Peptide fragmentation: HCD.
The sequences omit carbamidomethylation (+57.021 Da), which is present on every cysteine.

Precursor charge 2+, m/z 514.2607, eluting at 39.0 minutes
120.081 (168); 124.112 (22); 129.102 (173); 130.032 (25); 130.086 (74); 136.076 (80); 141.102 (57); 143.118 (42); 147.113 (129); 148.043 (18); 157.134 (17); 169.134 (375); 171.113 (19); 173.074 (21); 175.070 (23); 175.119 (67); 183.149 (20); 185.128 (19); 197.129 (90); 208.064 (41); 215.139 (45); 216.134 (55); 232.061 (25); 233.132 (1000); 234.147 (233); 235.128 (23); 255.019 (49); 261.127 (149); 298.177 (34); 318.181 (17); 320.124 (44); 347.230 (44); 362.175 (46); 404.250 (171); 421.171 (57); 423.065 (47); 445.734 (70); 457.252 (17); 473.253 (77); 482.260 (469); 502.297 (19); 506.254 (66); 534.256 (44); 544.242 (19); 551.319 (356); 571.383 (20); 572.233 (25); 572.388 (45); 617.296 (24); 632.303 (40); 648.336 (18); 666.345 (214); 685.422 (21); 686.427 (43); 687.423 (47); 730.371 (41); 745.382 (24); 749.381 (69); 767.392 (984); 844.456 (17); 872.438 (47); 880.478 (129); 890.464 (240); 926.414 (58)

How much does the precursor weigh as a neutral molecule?
Result 1026.507 Da; calc: (m/z − 1.00728) × 2.

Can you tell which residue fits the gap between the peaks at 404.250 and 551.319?
Subtraction gives 147.069, which matches the residue mass of phenylalanine (F) (147.068).

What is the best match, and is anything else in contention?
1. M[Oxidation]ITDFGLSK (0.99)

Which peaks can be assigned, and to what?
120.081,F immonium
129.102,y1-H2O
130.086,y1-NH3
143.118,int GL-CO
147.113,y1
171.113,int GL
197.129,b2-CH4SO
215.139,int IT
216.134,y2-H2O
233.132,a2
234.147,y2
261.127,b2
298.177,b3-CH4SO
318.181,int FGL
320.124,int DFG
347.230,y3
362.175,b3
404.250,y4
421.171,int TDFG
482.260,prec-CH4SO++
551.319,y5
617.296,b6-CH4SO
648.336,y6-H2O
666.345,y6
749.381,y7-H2O
767.392,y7
880.478,y8

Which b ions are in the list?
b2 and b3.

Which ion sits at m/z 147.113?
The annotation at m/z 147.113 is y1, which stands for the last residue (K), charge 1+.